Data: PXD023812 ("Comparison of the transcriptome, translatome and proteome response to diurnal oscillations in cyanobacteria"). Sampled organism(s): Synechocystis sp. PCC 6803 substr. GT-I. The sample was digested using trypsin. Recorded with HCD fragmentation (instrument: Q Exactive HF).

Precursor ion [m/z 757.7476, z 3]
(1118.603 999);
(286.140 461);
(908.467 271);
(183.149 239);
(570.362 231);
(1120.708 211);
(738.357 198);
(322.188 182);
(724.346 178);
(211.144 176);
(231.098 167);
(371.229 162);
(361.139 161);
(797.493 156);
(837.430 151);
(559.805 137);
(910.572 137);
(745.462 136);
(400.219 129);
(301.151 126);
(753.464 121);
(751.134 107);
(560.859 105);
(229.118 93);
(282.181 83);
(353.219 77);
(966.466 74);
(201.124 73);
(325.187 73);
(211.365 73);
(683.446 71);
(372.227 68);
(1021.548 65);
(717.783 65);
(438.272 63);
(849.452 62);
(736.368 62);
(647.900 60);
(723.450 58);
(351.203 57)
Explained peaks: y5 = 570.362 | y6 +L = 683.446 | y7 +N = 797.493 | y8 +L = 910.572 | y10 +PL = 1120.708 | y10^2 = 560.859 | b3 +VSN = 301.151 | b4 +V = 400.219 | a4 = 372.227
Ranking: {"VSNVVFMGMGEPLLNLPQVVK": "high, 90%"}
Mods: none | Elemental formula: C103H171N25O28S2 | Precursor mass error: +1.9 ppm | Explained intensity: 20% | Backbone bonds with an ion: 7 of 20 | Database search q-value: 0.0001 | Source protein: Probable dual-specificity RNA methyltransferase RlmN (rlmN, Q55880) | Position in protein: 151-171 | Observed mass: 2270.221 Da | Order taken from the database: V1-N3, V5-E11, P12-L13, P17-K21
Further peaks fit a co-eluting peptide: SPLYQFLVGDGEDISWNFGK, charge 3, m/z 758.04; its peaks: y3 = 351.203 | b6 = 736.368 | y6 = 738.357 | b7 = 849.452 | y8 = 966.466